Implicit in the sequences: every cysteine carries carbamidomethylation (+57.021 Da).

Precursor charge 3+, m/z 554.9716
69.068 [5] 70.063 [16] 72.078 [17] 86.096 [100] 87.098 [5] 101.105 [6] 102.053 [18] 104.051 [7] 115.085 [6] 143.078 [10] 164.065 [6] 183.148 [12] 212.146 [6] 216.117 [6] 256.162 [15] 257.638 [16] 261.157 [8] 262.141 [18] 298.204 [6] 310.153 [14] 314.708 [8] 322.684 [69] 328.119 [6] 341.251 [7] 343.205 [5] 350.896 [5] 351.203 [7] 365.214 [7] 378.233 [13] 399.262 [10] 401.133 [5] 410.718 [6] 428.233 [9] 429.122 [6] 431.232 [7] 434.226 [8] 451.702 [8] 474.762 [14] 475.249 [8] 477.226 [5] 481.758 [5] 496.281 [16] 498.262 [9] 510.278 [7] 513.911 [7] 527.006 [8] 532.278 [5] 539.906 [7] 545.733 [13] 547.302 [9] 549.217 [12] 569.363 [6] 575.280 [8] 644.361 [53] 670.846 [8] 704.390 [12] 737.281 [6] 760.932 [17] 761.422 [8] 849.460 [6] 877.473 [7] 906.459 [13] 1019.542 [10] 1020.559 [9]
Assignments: 262.14: y2 | 434.23: y4 | 547.30: y5 | 644.36: y6 | 322.68: y6^2 | 704.39: y13^2 | 760.93: y14^2 | 256.16: b3 | 849.46: b8 | 906.46: b9 | 1019.54: b10 | 510.28: b10^2 | 115.09: a2 | 70.06: immonium P | 86.10: immonium L/I | 87.10: immonium L/I M+1
Candidates:
1) AALILHDDGIPITADK (prob. 0.99)
Modifications: none; Theoretical neutral mass: 1661.8988 Da; Intensity explained: 47%; Bonds covered: 8 of 15; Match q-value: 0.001; From protein: 60S acidic ribosomal protein P1-1 (L484_003256, W9RA28); Position in protein: 11-26; Measured neutral mass: 1661.893 Da

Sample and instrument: Taxonomy: Morus alba. For digestion, trypsin was used. Instrument: 6550 iFunnel Q-TOF LC/MS; fragmentation: CID.